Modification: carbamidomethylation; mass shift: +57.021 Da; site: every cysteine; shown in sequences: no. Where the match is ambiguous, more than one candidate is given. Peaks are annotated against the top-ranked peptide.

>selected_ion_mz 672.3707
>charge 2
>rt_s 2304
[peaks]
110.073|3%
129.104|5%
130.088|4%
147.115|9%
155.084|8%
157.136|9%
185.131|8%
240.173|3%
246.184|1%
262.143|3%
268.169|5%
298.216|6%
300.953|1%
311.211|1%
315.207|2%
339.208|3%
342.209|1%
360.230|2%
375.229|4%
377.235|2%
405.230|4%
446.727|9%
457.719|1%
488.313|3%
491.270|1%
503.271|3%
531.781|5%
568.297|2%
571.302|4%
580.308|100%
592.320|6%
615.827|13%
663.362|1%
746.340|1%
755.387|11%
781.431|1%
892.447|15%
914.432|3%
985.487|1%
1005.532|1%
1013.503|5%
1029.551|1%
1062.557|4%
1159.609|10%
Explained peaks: 110.073 -> immonium H; 129.104 -> y1-H2O; 130.088 -> y1-NH3; 147.115 -> y1; 155.084 -> internal-PG; 157.136 -> a2; 185.131 -> b2; 246.184 -> y2; 268.169 -> internal-PGI; 311.211 -> a4; 339.208 -> b4; 360.230 -> y4; 405.230 -> internal-PGIH; 446.727 -> y8++; 491.270 -> y5; 503.271 -> y9++; 531.781 -> y10++; 568.297 -> internal-PGIHY; 571.302 -> y11-H2O++; 580.308 -> y11++; 592.320 -> y6; 615.827 -> y12++; 663.362 -> prec-H2O++; 755.387 -> y7; 892.447 -> y8; 1005.532 -> y9; 1062.557 -> y10; 1159.609 -> y11
Proposed sequence: IAPGIHYTMGGVK [99%]
PTMs: none
Mass error: +15.0 ppm
Order not fixed by the main ion series: none

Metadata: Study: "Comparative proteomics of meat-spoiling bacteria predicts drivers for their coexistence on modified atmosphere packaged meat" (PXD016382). Protease: trypsin. The spectra come from Q Exactive HF-X, and fragmentation was by HCD.